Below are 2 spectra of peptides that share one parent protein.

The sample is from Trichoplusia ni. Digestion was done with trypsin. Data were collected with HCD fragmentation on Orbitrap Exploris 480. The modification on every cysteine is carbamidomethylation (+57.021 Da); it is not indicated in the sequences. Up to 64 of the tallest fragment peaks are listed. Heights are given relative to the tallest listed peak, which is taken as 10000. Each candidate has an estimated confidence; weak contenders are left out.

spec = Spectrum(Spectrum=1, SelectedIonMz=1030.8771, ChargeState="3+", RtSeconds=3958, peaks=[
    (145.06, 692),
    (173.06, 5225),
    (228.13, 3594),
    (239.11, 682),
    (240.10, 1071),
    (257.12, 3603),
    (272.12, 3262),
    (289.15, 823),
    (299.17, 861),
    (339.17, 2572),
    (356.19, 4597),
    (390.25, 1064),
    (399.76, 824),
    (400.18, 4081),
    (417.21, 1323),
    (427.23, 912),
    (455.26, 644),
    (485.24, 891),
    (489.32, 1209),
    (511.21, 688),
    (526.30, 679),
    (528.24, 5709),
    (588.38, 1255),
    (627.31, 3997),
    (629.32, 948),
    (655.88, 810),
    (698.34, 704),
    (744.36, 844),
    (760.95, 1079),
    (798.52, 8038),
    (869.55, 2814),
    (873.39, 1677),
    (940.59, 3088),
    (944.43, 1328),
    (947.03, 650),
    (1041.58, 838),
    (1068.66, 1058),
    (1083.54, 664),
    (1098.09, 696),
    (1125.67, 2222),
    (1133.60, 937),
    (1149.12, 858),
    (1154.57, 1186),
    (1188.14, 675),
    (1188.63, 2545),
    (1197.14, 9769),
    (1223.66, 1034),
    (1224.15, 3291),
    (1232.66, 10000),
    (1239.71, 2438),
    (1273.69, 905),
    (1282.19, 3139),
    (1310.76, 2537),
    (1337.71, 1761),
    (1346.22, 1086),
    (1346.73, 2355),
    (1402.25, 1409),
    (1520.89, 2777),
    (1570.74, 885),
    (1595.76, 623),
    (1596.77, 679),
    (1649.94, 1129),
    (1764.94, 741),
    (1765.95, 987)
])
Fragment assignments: 390.25 = y3 | 489.32 = y4 | 588.38 = y5 | 798.52 = y7 | 399.76 = y7++ | 869.55 = y8 | 940.59 = y9 | 1068.66 = y10 | 1125.67 = y11 | 1239.71 = y12 | 1310.76 = y13 | 655.88 = y13++ | 1520.89 = y15 | 760.95 = y15++ | 1649.94 = y16 | 1764.94 = y17 | 947.03 = y18++ | 1098.09 = y21++ | 1197.14 = y23++ | 1232.66 = y24++ | 1282.19 = y25++ | 1346.22 = y26++ | 173.06 = b1 | 272.12 = b2 | 400.18 = b3 | 528.24 = b4 | 627.31 = b5 | 698.34 = b6 | 1570.74 = b14 | 1188.14 = y23-H2O++ | 1188.63 = y23-NH3++ | 1223.66 = y24-H2O++ | 1224.15 = y24-NH3++ | 1273.69 = y25-NH3++ | 1337.71 = y26-NH3++ | 511.21 = b4-NH3 | 145.06 = a1 | 228.13 = int VQ | 257.12 = int QQ | 299.17 = int QVA | 356.19 = int VQQ | 427.23 = int QQVA | 455.26 = int VQQV | 629.32 = int PTNTSK | 1346.73 = y26++ isotope | 1765.95 = y17 isotope
Potential peptides:
* [Carbamyl]-EVQQVAPTNTSKDEPIANGQAAPIVVSRK (fairly confident)

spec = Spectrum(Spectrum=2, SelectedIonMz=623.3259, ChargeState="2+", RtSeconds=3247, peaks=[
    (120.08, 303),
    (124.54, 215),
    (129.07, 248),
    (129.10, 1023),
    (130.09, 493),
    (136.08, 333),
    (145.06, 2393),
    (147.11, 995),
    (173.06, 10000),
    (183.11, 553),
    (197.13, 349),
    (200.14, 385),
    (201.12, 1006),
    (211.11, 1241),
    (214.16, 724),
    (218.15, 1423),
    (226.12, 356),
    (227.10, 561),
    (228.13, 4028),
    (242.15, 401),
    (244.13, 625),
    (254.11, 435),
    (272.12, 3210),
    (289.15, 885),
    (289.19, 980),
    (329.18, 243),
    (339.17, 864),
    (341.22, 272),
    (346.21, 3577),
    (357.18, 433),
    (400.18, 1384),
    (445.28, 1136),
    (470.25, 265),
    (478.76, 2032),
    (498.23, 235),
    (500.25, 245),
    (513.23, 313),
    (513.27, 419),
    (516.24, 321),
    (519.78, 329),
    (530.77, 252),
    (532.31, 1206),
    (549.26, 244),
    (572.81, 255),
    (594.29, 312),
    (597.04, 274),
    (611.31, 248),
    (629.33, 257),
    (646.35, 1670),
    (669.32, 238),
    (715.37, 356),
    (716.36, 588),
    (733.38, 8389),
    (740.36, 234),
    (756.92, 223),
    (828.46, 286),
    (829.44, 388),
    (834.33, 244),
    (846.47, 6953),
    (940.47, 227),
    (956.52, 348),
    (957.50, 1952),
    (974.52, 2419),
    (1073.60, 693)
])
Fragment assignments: 147.11 = y1 | 218.15 = y2 | 289.19 = y3 | 346.21 = y4 | 445.28 = y5 | 532.31 = y6 | 646.35 = y7 | 733.38 = y8 | 846.47 = y9 | 974.52 = y10 | 1073.60 = y11 | 173.06 = b1 | 272.12 = b2 | 400.18 = b3 | 513.27 = b4 | 129.10 = y1-H2O | 130.09 = y1-NH3 | 200.14 = y2-H2O | 201.12 = y2-NH3 | 329.18 = y4-NH3 | 629.33 = y7-NH3 | 715.37 = y8-H2O | 716.36 = y8-NH3 | 828.46 = y9-H2O | 829.44 = y9-NH3 | 956.52 = y10-H2O | 957.50 = y10-NH3 | 478.76 = y10-H2O++ | 254.11 = b2-H2O | 145.06 = a1 | 244.13 = a2 | 129.07 = int GA | 214.16 = int QL-CO | 228.13 = int VQ | 242.15 = int QL | 341.22 = int VQL
Potential peptides:
* [Carbamyl]-EVQLSNSVGAAK (fairly confident)

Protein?
Venom dipeptidyl peptidase 4 (LOC113501552, A0A7E5WD01).